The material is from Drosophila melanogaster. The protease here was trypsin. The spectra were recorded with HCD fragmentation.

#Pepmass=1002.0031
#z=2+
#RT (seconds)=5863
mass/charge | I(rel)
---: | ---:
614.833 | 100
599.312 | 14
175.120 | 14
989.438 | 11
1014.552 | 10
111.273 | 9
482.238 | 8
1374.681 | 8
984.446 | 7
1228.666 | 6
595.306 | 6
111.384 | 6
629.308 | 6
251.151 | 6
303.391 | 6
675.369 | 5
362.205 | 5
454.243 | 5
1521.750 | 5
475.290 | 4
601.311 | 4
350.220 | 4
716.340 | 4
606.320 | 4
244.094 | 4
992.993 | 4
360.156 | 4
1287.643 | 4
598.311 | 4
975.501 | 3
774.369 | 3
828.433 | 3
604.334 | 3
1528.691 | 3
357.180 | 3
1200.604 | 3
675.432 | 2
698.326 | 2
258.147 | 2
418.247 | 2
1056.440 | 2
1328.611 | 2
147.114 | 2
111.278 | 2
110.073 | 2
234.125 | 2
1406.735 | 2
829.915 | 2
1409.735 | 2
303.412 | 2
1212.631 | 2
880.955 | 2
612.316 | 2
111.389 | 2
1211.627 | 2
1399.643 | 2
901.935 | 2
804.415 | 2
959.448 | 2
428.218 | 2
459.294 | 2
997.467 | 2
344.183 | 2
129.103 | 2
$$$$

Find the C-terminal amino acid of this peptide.
K, lysine.

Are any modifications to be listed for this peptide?
The answer is no.

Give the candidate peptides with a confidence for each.
SLSGHFSSGEPLEAELSQK
Confidence in the match: 0.90

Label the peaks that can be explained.
110.073 is imm H, 129.103 is y1-H2O, 147.114 is y1, 258.147 is y2-NH3, 362.205 is y3, 454.243 is a5, 475.290 is y4, 482.238 is b5, 601.311 is a6, 604.334 is y5, 629.308 is b6, 675.369 is y6, 698.326 is b7-H2O, 716.340 is b7, 804.415 is y7, 829.915 is y15++, 901.935 is y17++, 989.438 is b10, 992.993 is precursor-H2O++, 1014.552 is y9, 1200.604 is y11, 1287.643 is y12, 1328.611 is b13, 1374.681 is y13, 1399.643 is b14, 1521.750 is y14, 1528.691 is b15

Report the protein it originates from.
LD37516p (Dmel\CG11771, Q9VC06), residues 562 to 580.

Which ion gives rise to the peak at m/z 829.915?
The peak at m/z 829.915 is the ion y15++, which here means the last 15 residues (HFSSGEPLEAELSQK), charge 2+.

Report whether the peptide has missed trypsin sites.
None present.

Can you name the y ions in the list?
y1, y3, y4, y5, y6, y7, y9, y11, y12, y13, y14, y15 and y17.